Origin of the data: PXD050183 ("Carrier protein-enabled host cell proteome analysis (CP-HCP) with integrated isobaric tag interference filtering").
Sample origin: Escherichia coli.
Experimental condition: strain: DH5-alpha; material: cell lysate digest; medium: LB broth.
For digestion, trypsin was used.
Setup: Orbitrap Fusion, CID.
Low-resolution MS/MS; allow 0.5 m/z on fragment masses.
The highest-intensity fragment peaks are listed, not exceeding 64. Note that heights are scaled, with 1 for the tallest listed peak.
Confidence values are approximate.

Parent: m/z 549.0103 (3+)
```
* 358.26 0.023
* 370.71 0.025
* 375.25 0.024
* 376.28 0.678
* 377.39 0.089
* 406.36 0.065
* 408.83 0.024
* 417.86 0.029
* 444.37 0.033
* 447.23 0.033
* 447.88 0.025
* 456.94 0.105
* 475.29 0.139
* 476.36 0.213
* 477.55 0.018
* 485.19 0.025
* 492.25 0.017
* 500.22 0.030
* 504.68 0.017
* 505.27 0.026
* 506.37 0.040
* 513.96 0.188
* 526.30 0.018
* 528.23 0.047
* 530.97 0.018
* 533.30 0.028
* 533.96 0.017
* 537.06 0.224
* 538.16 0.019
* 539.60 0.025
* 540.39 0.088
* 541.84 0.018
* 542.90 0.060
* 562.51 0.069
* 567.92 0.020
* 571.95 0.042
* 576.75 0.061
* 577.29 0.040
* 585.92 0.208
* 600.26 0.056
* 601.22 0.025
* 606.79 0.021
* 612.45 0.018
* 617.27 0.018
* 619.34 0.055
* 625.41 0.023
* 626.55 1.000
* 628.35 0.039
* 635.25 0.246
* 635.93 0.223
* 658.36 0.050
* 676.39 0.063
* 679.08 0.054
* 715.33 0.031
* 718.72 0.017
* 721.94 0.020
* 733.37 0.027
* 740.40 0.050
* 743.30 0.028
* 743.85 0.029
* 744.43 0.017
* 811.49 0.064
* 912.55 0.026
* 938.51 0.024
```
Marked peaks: 376.28 y1; 475.29 y2; 619.34 y4; 676.39 y5; 733.37 y6; 417.86 y7^2; 528.23 b3; 740.40 b5; 811.49 b6; 912.55 b7; 456.94 b7^2; 513.96 b9^2; 585.92 b11^2; 635.25 b12^2; 658.36 y5-H2O; 476.36 b8-H2O^2; 626.55 b12-H2O^2; 377.39 y1+i
Plausible peptides:
1. (tmt)-QGIVLATGGGSVK(tmt), probability 0.99
Modified residues: a TMT 6/10/11-plex tag on the N-terminus and a TMT 6/10/11-plex tag on K13
Formula: C67[13C]8H131N17[15N]2O21
Precursor mass error: +7.0 ppm
Matched intensity: 64%
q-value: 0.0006
Protein's organism: Escherichia coli